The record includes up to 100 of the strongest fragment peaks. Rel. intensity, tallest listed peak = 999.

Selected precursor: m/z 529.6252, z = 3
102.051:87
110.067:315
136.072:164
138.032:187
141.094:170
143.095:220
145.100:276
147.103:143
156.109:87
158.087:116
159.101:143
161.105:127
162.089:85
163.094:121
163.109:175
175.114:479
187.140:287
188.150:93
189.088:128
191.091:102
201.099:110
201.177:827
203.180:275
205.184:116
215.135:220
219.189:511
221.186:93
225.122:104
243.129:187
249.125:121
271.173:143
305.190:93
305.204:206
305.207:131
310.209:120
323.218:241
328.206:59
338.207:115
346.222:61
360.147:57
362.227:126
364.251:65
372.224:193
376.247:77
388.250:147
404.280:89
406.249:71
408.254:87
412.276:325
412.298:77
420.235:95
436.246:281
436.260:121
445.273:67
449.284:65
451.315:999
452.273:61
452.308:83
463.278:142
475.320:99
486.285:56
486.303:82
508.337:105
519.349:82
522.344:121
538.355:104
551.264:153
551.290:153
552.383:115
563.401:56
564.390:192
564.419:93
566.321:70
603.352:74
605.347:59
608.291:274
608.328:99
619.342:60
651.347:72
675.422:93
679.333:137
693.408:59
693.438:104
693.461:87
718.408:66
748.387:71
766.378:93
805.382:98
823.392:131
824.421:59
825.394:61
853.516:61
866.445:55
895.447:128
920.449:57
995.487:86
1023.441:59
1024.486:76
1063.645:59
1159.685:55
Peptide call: (+304.21)-MN(+0.98)GASGAELK(+304.21)
ID confidence: 95%
Modifications: an iTRAQ 8-plex tag on the N-terminus, deamidation on N2 and an iTRAQ 8-plex tag on K10 | Intensity explained: 16% | Neutral mass: 1585.854 Da | Stretches of unproven order: E8-L9
Peak assignments: a_1 (408.254), b_1 (436.260), y_1 (451.315), b_2 (551.290), b_3 (608.291), y_3-H2O (675.422), b_4 (679.333), y_3 (693.438), b_5 (766.378), b_6-H2O (805.382), b_6 (823.392)

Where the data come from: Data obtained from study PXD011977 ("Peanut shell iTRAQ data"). Organism of origin: Arachis hypogaea. Recorded for this sample: run type: fraction series; material: shell; extract: high-pH reversed-phase peptide fraction; itraq channels: mixed treatment conditions. Peptides were produced with trypsin as the protease. Mass spectrometer: TripleTOF 5600.